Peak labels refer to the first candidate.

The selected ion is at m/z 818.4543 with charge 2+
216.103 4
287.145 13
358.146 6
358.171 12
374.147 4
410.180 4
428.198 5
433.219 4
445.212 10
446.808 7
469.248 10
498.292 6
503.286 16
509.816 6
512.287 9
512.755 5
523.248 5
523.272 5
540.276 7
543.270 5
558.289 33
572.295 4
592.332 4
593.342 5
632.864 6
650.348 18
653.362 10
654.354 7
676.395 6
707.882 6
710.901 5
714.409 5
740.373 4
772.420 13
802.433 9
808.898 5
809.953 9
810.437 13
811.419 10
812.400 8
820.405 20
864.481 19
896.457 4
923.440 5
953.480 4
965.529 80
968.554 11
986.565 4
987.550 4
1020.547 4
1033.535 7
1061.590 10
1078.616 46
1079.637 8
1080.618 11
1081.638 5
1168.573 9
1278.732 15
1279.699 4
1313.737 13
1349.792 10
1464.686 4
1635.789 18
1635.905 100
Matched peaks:
  503.286 y4
  650.348 y5
  864.481 y6
  965.529 y7
  1078.616 y8
  1278.732 y10
  1349.792 y11
  710.901 y12++
  358.171 b4
  445.212 b5
  558.289 b6
  772.420 b8
  986.565 b9
  1061.590 y8-NH3
  540.276 b6-H2O
  653.362 b7-H2O
  654.354 b7-NH3
  968.554 b9-H2O
  809.953 parent-NH3++
  1635.905 parent
Peptide: SQAASILTK(+86.04)FQEVK
P(correct): 90%
Close rivals: none in contention
Modified residues: hydroxyisobutyrylation on K9; Monoisotopic mass: 1634.8879 Da; Precursor error: +3.7 ppm; Matched intensity: 59%; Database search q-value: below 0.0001; Source protein: Structural maintenance of chromosomes protein 2 (Smc2, Q8CG48)

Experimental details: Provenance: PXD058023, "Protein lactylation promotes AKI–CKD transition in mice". Material from Mus musculus was analysed. Experimental condition: material: kidney. The enzyme used for digestion was trypsin. Instrument = timsTOF Pro. Peaks come from MaxQuant's processed lists, in which most multiply charged fragments are given as 1+.